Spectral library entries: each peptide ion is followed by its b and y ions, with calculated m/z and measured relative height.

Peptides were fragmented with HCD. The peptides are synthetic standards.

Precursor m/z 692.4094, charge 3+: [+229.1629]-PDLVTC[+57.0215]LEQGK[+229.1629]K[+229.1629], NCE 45
327.223 1 b1
376.276 26 y1
395.781 4 y3++
442.250 100 b2
459.810 5 y4++
524.332 2 y5++
555.334 46 b3
580.874 1 y6++
654.402 27 b4
660.889 2 y7++
711.413 7 y8++
733.534 4 y2
755.450 12 b5
760.947 2 y9++
790.555 13 y3
817.489 1 y10++
915.481 11 b6
918.614 7 y4
1028.565 5 b7
1047.656 7 y5
1157.607 6 b8
1160.740 4 y6
1285.666 2 b9
1320.771 4 y7
1342.687 1 b10
1421.819 6 y8

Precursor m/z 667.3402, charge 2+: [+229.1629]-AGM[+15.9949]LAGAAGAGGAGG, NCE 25
133.061 19 y2
204.098 25 y3
261.119 16 y4
318.141 50 y5
389.178 12 y6
446.199 34 y7
505.264 6 b3
517.237 25 y8
618.348 16 b4
689.385 37 b5
746.407 34 b6
817.444 84 b7
888.481 100 b8
945.503 41 b9
1016.540 59 b10
1073.561 28 b11
1130.583 22 b12

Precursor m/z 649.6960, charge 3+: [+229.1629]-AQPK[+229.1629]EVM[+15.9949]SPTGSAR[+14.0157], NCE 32
189.135 74 y1
301.207 52 b1
404.225 9 y4
429.266 74 b2
442.292 24 b4++
506.813 100 b5++
602.326 67 y6
629.865 56 b7++
673.381 60 b8++
689.358 38 y7
759.911 100 y12++
823.940 20 y13++
836.393 25 y8
844.458 30 b12++
879.977 37 b13++
935.461 15 y9

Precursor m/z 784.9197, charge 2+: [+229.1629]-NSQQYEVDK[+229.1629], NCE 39
344.213 67 b1
376.276 100 y1
431.245 41 b2
491.303 20 y2
559.304 46 b3
590.371 17 y3
687.362 18 b4
719.414 15 y4
850.426 9 b5
882.477 18 y5
979.468 18 b6
1010.536 22 y6
1078.537 7 b7
1138.594 10 y7
1193.564 28 b8
1225.626 17 y8

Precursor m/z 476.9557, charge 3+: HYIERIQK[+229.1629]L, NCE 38
132.102 2 y1
301.130 21 b2
350.182 4 b5++
414.214 5 b3
443.805 10 y5++
489.360 11 y2
508.327 14 y6++
564.869 62 y7++
617.418 9 y3
646.400 100 y8++
730.502 8 y4